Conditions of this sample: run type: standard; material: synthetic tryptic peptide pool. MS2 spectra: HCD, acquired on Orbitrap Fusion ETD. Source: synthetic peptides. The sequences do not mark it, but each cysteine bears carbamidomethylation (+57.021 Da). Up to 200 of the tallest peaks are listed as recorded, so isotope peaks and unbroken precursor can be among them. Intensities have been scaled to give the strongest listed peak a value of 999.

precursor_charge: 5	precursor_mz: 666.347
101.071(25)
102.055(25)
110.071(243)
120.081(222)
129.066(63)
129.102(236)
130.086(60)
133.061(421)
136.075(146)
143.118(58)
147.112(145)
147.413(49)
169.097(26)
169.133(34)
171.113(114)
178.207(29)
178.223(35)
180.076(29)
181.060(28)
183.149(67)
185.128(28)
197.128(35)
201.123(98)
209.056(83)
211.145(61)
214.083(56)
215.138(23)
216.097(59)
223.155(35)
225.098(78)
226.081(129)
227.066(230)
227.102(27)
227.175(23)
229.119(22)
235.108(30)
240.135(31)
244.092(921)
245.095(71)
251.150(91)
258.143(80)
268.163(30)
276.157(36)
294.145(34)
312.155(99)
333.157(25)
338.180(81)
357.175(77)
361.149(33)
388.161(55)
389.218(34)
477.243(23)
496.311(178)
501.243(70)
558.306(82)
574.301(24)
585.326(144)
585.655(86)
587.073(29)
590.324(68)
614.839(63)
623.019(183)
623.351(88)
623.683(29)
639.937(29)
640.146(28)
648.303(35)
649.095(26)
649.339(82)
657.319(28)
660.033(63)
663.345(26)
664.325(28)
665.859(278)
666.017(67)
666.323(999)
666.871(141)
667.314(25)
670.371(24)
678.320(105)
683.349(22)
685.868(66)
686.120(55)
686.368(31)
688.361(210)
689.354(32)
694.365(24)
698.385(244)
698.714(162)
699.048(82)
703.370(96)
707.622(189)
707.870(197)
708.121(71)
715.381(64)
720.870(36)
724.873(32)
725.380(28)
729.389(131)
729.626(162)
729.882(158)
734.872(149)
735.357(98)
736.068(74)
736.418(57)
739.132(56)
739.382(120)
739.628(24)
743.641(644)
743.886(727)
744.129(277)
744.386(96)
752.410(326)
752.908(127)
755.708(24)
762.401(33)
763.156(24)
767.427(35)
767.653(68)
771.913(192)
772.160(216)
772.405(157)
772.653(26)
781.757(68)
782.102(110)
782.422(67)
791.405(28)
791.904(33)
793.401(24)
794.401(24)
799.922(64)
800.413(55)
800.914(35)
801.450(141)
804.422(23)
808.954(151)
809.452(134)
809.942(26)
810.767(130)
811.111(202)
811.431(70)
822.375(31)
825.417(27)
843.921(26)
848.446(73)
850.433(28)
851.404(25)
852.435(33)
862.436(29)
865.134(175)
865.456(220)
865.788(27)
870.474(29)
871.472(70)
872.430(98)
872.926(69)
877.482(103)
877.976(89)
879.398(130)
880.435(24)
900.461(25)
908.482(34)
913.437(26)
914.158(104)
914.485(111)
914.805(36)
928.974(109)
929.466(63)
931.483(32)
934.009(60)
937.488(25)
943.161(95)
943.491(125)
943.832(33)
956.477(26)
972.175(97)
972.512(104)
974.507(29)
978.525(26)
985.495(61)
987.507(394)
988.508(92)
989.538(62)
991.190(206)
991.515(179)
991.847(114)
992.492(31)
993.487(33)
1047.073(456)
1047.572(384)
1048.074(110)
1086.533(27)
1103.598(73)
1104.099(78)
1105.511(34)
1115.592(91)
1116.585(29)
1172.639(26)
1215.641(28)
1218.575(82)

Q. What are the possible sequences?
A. DQLGSSFYSHLPELHIFQIKGEIGNQLEK 99%

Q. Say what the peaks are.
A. [(147.11, "y1"), (276.16, "y2"), (688.36, "y6"), (801.45, "y7"), (987.51, "y9"), (1115.59, "y10"), (558.31, "y10++"), (614.84, "y11++"), (752.41, "y13++"), (808.95, "y14++"), (877.48, "y15++"), (585.33, "y15+++"), (934.01, "y16++"), (623.02, "y16+++"), (1047.07, "y18++"), (698.39, "y18+++"), (1103.60, "y19++"), (736.07, "y19+++"), (781.76, "y20+++"), (1215.64, "y21++"), (810.77, "y21+++"), (865.13, "y22+++"), (914.16, "y23+++"), (943.16, "y24+++"), (972.18, "y25+++"), (991.19, "y26+++"), (244.09, "b2"), (357.18, "b3"), (129.10, "y1-H2O"), (130.09, "y1-NH3"), (258.14, "y2-H2O"), (743.89, "y13-NH3++"), (989.54, "y17-H2O++"), (226.08, "b2-H2O"), (227.07, "b2-NH3"), (216.10, "a2"), (143.12, "int. LG-CO"), (171.11, "int. LG"), (183.15, "int. LP-CO"), (211.15, "int. LP"), (223.16, "int. HL-CO"), (225.10, "int. SH"), (227.10, "int. PE"), (235.11, "int. SF"), (251.15, "int. HL"), (338.18, "int. SHL"), (388.16, "int. YSH"), (389.22, "int. IFQ"), (477.24, "int. HLPE"), (501.24, "int. YSHL"), (590.32, "int. PELHI"), (101.07, "imm(Q)"), (102.06, "imm(E)"), (110.07, "imm(H)"), (120.08, "imm(F)"), (136.08, "imm(Y)"), (245.10, "b2 isotope"), (585.66, "y15+++ isotope"), (623.35, "y16+++ isotope"), (623.68, "y16+++ 2nd isotope"), (689.35, "y6 isotope"), (698.71, "y18+++ isotope"), (699.05, "y18+++ 2nd isotope"), (744.39, "y13-NH3++ isotope"), (752.91, "y13++ isotope"), (782.10, "y20+++ isotope"), (809.45, "y14++ isotope"), (809.94, "y14++ 2nd isotope"), (811.11, "y21+++ isotope"), (865.46, "y22+++ isotope"), (865.79, "y22+++ 2nd isotope"), (877.98, "y15++ isotope"), (914.49, "y23+++ isotope"), (914.81, "y23+++ 2nd isotope"), (943.49, "y24+++ isotope"), (943.83, "y24+++ 2nd isotope"), (972.51, "y25+++ isotope"), (988.51, "y9 isotope"), (991.52, "y26+++ isotope"), (991.85, "y26+++ 2nd isotope"), (1047.57, "y18++ isotope"), (1048.07, "y18++ 2nd isotope"), (1104.10, "y19++ isotope"), (1116.59, "y10 isotope")]